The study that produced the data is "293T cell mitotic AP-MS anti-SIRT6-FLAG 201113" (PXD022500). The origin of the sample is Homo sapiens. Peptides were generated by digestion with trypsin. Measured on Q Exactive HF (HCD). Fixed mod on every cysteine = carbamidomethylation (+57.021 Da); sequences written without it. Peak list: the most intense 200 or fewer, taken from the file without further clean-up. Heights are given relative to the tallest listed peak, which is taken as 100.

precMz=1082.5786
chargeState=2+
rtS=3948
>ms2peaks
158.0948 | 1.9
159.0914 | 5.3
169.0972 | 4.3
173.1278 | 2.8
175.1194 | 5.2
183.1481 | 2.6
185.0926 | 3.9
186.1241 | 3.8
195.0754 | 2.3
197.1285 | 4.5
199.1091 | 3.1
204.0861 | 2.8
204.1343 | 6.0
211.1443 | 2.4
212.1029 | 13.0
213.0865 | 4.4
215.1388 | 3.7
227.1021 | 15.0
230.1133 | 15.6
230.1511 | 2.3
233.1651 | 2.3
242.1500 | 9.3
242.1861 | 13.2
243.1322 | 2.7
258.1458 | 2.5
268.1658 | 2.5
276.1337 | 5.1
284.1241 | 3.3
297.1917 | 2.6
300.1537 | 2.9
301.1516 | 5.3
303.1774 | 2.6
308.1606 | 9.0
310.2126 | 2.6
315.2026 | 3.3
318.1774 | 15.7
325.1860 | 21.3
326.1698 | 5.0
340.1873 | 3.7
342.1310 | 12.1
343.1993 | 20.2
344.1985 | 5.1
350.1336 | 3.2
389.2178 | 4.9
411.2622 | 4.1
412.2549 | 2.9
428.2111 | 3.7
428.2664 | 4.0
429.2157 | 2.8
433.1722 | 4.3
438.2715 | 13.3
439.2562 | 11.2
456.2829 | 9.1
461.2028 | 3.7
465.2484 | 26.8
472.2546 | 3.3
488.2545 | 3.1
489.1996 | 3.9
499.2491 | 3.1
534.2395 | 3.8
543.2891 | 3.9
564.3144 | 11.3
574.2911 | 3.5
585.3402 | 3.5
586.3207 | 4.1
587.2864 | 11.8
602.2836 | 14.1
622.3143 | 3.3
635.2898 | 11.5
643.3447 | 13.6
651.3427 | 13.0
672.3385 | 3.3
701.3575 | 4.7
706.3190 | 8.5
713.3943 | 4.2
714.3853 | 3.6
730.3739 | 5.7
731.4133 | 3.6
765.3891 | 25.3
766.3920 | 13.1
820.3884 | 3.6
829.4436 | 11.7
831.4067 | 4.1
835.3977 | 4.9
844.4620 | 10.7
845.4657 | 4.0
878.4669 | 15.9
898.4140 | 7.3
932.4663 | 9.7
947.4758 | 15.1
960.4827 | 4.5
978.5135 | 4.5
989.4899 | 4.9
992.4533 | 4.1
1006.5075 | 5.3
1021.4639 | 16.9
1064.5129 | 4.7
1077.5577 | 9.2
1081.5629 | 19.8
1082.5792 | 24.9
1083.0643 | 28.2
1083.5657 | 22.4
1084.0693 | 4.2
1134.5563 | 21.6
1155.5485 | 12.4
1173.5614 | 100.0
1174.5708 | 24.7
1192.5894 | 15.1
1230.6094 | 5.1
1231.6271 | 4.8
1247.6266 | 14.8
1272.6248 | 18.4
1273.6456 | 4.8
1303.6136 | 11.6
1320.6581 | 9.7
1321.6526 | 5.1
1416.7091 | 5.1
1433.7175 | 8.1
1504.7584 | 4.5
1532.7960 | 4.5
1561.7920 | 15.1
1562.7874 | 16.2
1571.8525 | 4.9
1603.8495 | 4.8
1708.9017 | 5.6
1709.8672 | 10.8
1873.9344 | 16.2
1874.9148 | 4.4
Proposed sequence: no peptide assigned